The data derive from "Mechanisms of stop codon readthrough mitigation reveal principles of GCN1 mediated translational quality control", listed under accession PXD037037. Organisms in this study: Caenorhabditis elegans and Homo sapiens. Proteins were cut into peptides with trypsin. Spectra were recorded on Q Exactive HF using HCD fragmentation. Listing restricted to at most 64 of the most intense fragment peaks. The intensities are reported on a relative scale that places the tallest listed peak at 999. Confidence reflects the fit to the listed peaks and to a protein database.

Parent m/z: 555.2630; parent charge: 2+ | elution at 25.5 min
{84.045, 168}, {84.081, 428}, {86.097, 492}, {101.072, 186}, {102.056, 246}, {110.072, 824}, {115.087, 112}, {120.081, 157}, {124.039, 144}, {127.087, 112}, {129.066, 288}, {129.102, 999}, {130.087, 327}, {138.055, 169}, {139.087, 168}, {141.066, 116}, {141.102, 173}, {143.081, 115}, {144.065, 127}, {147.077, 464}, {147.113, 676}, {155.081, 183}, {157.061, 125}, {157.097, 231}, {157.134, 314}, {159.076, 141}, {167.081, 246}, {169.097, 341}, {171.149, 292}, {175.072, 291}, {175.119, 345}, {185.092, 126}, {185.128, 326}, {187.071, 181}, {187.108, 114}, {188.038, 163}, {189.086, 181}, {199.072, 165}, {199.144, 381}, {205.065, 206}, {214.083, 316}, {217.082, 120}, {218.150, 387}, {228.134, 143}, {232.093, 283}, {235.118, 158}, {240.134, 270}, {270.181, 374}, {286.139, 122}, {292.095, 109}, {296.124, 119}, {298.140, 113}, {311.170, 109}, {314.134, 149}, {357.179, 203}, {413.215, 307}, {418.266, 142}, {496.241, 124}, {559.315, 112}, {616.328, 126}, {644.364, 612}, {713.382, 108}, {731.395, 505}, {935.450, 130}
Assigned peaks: 147.113: y(1), 218.150: y(2), 418.266: y(4), 644.364: y(6), 731.395: y(7), 935.450: y(9), 175.072: b(2), 232.093: b(3), 129.102: y(1)-H2O, 130.087: y(1)-NH3, 713.382: y(7)-H2O, 157.061: b(2)-H2O, 214.083: b(3)-H2O, 147.077: a(2), 292.095: int(SGM[Oxidation]), 296.124: int(SPE-H2O), 314.134: int(SPE), 84.045: immonium E-H2O, 84.081: immonium K-NH3, 86.097: immonium L/I, 102.056: immonium E
Candidates, best first:
1) SSGM[Oxidation]SPESIAK (99%)
PTMs: oxidation on M4
Chemical formula: C44H76N12O19S
Calculated mass: 1108.5070 Da
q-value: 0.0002
Organism: Caenorhabditis elegans
Residues whose order the peaks leave open: P6-E7, S8-I9